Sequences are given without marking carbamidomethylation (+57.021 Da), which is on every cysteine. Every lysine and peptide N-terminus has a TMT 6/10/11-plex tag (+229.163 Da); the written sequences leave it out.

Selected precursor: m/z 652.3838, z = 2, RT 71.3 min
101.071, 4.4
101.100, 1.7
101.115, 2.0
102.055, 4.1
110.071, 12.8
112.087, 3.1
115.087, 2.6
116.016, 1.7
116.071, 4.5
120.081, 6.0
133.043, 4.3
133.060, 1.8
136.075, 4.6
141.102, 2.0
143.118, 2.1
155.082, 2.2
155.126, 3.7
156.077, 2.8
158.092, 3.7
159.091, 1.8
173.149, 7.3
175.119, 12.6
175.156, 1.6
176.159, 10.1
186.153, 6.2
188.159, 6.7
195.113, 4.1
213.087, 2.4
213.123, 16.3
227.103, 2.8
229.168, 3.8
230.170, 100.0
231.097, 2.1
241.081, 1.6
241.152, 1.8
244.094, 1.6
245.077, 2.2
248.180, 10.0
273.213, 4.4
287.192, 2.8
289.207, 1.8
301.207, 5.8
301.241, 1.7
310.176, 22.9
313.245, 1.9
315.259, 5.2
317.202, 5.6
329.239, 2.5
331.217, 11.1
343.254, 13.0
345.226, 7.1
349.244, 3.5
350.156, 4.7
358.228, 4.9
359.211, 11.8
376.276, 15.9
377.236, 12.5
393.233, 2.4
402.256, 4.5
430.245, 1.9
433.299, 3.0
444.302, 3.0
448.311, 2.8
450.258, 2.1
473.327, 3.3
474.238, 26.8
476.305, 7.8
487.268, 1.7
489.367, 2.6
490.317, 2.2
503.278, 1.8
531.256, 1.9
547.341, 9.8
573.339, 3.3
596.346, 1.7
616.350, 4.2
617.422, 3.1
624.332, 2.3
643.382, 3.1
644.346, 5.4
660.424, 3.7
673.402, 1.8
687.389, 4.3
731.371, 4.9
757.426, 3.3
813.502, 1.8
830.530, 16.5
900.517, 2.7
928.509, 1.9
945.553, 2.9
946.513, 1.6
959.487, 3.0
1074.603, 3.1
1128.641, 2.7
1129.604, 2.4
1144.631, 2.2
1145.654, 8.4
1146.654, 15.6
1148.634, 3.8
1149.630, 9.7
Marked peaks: y1 +K = 376.276 | y2 +N = 490.317 | y3 +G = 547.341 | y4 +I = 660.424 | y6 +GL = 830.530 | y7 +N[+0.9840] = 945.553 | b1 +E = 359.211 | b2 +N[+0.9840] = 474.238 | b3 +G = 531.256 | b4 +L = 644.346 | b5 +I = 757.426 | y6-NH3 = 813.502 | a1 = 331.217 | a4 = 616.350 | precursor-H2O^2 = 643.382 | imm(E) = 102.055 | tag ion = 230.170
First choice: EN[+0.9840]GLIGNK, almost certain
Elemental formula: C51[13C]8H100N12[15N]2O18; Calculated monoisotopic mass: 1302.7549 Da; Intensity explained: 37%; Bonds covered: 7 of 7; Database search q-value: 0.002; Protein match: Transcobalamin 1 (TCN1, A0A9L0T6I6); Organism: Equus caballus; Order taken from the database: none

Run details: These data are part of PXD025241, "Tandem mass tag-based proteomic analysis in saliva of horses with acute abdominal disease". Species sampled: Equus caballus. Protease used: trypsin. The instrument in this experiment was Q Exactive Plus.